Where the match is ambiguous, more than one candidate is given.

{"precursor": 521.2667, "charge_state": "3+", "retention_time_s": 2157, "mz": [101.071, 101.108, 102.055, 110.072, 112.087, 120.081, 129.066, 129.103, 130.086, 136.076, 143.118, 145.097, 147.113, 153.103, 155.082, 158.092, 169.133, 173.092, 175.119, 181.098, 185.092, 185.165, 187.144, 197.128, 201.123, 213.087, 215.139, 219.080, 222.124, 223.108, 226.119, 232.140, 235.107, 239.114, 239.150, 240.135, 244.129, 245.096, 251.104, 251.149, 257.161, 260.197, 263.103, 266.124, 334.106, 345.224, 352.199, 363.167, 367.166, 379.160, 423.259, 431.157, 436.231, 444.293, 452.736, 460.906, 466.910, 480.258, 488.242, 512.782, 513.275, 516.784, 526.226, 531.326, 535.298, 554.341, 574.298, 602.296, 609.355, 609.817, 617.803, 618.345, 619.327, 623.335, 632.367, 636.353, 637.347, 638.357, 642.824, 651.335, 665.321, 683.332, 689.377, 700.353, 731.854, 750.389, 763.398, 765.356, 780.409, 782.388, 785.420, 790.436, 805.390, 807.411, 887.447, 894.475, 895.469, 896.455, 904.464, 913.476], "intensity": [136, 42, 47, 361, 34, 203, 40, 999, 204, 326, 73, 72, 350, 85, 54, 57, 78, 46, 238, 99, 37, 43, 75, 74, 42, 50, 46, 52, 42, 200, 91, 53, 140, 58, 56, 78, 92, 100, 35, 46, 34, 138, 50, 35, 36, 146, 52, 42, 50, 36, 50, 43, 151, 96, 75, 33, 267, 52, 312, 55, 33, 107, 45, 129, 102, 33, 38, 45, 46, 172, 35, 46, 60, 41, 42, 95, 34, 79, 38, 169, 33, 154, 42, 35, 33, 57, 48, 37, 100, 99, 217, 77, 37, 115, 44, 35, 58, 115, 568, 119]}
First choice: VPM[+15.9949]ADKPGNTVNFR [confident, 99%]
Modifications: oxidation on M3
Intensity explained: 30%
Bonds covered: 12 of 13
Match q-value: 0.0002
Protein match: Eukaryotic translation initiation factor 4 gamma 3 (EIF4G3, O43432)
Taxon: Homo sapiens
Precursor neutral mass: 1560.778 Da
Identified fragments: [(904.46, "y8"), (488.24, "y13+++"), (175.12, "y1"), (120.08, "imm F"), (609.82, "y11++"), (651.34, "y12-CH4SO++"), (683.33, "y12++"), (436.23, "y3"), (807.41, "y7"), (516.78, "y9++"), (535.30, "y4"), (636.35, "y5"), (169.13, "a2"), (452.74, "y8++"), (197.13, "b2"), (619.33, "y5-NH3"), (158.09, "y1-NH3"), (750.39, "y6"), (431.16, "internal PM[+15.9949]AD"), (101.11, "imm K"), (574.30, "y10++"), (334.11, "internal M[+15.9949]AD"), (112.09, "imm R-NH3"), (731.85, "y13++")]

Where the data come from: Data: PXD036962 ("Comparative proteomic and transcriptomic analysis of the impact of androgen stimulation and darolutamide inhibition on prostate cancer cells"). The sample was obtained from Homo sapiens. Recorded for this sample: strain: VCaP; material: prostate cancer cell line. The peptides result from digestion with trypsin. Instrument = Q Exactive Plus; fragmentation = HCD.